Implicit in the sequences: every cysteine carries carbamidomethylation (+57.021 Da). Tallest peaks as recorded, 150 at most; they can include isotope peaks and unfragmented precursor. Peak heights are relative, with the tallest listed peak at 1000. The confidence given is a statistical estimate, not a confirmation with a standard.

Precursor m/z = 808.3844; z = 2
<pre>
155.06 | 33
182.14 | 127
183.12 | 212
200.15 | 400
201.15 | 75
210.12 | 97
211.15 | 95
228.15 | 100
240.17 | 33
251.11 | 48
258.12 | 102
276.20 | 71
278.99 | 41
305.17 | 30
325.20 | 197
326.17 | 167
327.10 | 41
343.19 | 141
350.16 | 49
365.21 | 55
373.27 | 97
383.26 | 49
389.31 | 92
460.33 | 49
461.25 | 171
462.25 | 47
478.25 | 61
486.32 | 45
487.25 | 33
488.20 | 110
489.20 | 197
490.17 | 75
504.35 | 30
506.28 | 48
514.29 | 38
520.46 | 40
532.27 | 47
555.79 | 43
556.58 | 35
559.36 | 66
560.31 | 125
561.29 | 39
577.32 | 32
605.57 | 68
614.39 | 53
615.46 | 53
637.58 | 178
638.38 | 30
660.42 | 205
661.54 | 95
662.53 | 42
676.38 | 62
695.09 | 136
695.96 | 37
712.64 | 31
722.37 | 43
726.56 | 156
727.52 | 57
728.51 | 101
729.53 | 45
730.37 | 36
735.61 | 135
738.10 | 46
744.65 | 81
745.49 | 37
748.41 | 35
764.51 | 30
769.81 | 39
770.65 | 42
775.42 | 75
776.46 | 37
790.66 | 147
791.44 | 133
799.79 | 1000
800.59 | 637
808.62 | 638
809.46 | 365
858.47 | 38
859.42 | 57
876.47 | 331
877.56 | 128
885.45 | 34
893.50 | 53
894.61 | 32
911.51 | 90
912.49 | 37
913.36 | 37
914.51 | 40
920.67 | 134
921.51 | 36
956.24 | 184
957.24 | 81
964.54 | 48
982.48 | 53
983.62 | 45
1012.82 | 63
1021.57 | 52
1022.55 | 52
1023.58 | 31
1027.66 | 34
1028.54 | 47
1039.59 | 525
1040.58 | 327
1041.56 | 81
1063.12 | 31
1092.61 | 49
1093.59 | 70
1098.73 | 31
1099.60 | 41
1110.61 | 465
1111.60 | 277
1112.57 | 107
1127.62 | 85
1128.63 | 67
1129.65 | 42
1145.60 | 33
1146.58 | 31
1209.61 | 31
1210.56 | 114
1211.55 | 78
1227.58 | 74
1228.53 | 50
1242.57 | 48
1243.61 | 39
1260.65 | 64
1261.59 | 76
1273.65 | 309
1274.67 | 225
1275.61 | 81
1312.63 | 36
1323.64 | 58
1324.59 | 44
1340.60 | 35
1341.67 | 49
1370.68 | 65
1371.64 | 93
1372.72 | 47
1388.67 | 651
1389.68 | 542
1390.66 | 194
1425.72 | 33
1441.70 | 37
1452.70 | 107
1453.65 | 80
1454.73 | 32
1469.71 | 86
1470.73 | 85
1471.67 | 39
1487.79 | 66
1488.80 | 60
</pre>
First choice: QVDYAYTDRDLEK
Conf.: confident
Modified residues: none | Molecular formula: C70H106N18O26 | Calculated mass: 1614.7526 Da | Mass error: +1.0 ppm | Backbone bonds with an ion: 12 of 12 | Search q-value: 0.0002
Peak annotations:
| m/z | ion |
|---|---|
| 276.20 | y2 +EK |
| 389.31 | y3 +L |
| 504.35 | y4 +D |
| 660.42 | y5 +R |
| 775.42 | y6 +D |
| 876.47 | y7 +T |
| 1039.59 | y8 +Y |
| 1110.61 | y9 +A |
| 1273.65 | y10 +Y |
| 637.58 | y10++ |
| 1388.67 | y11 +D |
| 695.09 | y11++ |
| 1487.79 | y12 +V |
| 744.65 | y12++ |
| 228.15 | b2 +QV |
| 343.19 | b3 +D |
| 506.28 | b4 +Y |
| 577.32 | b5 +A |
| 1112.57 | b9 |
| 1227.58 | b10 +D |
| 1340.60 | b11 +L |
| 1469.71 | b12 +E |
| 258.12 | y2-H2O |
| 486.32 | y4-H2O |
| 858.47 | y7-H2O |
| 859.42 | y7-NH3 |
| 1021.57 | y8-H2O |
| 1092.61 | y9-H2O |
| 1093.59 | y9-NH3 |
| 1370.68 | y11-H2O |
| 1371.64 | y11-NH3 |
| 210.12 | b2-H2O |
| 325.20 | b3-H2O |
| 488.20 | b4-H2O |
| 489.20 | b4-NH3 |
| 559.36 | b5-H2O |
| 560.31 | b5-NH3 |
| 722.37 | b6-H2O |
| 1209.61 | b10-H2O |
| 1210.56 | b10-NH3 |
| 1323.64 | b11-NH3 |
| 1452.70 | b12-NH3 |
| 200.15 | a2 |
| 478.25 | a4 |
| 1312.63 | a11 |
| 1441.70 | a12 |
| 735.61 | b12++ or y12-H2O++ |
| 799.79 | precursor-H2O++ |
| 490.17 | b4-NH3 iso1 |
| 561.29 | b5-NH3 iso1 |
| 661.54 | y5 iso1 |
| 776.46 | y6 iso1 |
| 877.56 | y7 iso1 |
| 1040.58 | y8 iso1 |
| 1111.60 | y9 iso1 |
| 1211.55 | b10-NH3 iso1 |
| 1228.53 | b10 iso1 |
| 1274.67 | y10 iso1 |
| 1324.59 | b11-NH3 iso1 |
| 1372.72 | y11-NH3 iso1 |
| 1389.68 | y11 iso1 |
| 1453.65 | b12-NH3 iso1 |
| 1488.80 | y12 iso1 |

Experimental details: Conditions of this sample: organism: enrichment culture (Acetobacterium wieringae and Comamonas sp.); material: cells; medium: H2/bicarbonate minimal medium; treatment: isoprene; time: 10 days. The protease used was trypsin. Spectra from Orbitrap Fusion Lumos, fragmentation method HCD. Fragments were measured at unit resolution, so match them within 0.5 m/z.